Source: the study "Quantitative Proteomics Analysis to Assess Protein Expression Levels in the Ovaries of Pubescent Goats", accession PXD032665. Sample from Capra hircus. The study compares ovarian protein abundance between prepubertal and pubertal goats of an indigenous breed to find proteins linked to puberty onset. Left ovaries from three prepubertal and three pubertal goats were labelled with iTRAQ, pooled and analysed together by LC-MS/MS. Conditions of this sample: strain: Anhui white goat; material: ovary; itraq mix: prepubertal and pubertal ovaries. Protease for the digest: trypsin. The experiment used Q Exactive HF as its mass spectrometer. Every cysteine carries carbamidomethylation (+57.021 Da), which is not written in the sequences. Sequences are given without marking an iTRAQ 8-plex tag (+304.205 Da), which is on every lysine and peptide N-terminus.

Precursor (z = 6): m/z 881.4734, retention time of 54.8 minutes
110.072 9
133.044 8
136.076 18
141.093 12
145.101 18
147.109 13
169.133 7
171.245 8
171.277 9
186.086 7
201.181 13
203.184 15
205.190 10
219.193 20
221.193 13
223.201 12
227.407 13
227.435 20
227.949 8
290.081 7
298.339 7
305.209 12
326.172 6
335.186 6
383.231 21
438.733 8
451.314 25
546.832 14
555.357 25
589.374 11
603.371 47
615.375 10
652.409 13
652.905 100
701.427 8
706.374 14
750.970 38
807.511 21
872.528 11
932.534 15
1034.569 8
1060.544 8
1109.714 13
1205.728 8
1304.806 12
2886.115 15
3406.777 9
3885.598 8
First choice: KNPSGLVPVLETSQGQLICESAITCEYLDEAYPEKK - fairly confident, 90%
Modifications: only the fixed ones
Precursor mass error: -3.1 ppm
Cleavages seen: 8 of 35
Organism: Capra hircus
Peak annotations: Imm-Y = 136.08, int. QG = 186.09, whole tag = 305.21, y1 = 451.31, b5^2+ = 546.83, y4^2+ = 555.36, b6^2+ = 603.37, b7^2+ = 652.91, b8^2+ = 701.43, b9^2+ = 750.97, b10^2+ = 807.51, y4 = 1109.71, b6 = 1205.73, b7 = 1304.81